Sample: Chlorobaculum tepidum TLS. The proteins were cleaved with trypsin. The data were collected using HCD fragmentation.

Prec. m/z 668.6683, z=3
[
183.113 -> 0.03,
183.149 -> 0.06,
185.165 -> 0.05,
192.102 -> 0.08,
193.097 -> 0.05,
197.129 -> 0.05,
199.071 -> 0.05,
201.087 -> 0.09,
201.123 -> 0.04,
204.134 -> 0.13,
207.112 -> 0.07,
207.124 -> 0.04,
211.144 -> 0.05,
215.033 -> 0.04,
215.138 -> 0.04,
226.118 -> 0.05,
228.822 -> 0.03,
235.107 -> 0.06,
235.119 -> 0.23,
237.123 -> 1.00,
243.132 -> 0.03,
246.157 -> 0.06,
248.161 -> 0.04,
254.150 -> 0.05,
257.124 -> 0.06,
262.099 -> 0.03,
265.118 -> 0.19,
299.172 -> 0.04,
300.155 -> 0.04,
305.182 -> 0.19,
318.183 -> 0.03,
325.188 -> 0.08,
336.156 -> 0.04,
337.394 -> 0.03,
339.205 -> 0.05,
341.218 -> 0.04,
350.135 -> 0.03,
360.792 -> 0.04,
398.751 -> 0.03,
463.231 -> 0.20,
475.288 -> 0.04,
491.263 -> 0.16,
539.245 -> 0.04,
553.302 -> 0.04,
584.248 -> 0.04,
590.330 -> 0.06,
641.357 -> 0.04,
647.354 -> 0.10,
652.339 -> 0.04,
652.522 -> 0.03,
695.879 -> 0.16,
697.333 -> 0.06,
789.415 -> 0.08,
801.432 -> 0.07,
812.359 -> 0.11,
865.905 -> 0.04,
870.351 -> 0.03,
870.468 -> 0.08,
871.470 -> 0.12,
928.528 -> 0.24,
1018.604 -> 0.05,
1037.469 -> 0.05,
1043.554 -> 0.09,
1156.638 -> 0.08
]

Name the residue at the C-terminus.
The residue is lysine (K).

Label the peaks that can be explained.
[(204.134, "y2"), (207.112, "internal YA-CO"), (207.124, "internal PH-CO"), (226.118, "internal PQ"), (235.107, "internal YA"), (235.119, "internal PH"), (237.123, "a2"), (265.118, "b2"), (305.182, "y3"), (336.156, "b3"), (339.205, "internal PQL"), (341.218, "internal QLV"), (350.135, "internal AYD"), (463.231, "internal DPHL"), (491.263, "y4"), (590.330, "y5"), (647.354, "y11²⁺"), (695.879, "y12²⁺"), (928.528, "y8"), (1043.554, "y9"), (1156.638, "y10")]

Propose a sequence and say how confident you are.
TYAYDPHLDPQLVWTGK, 99%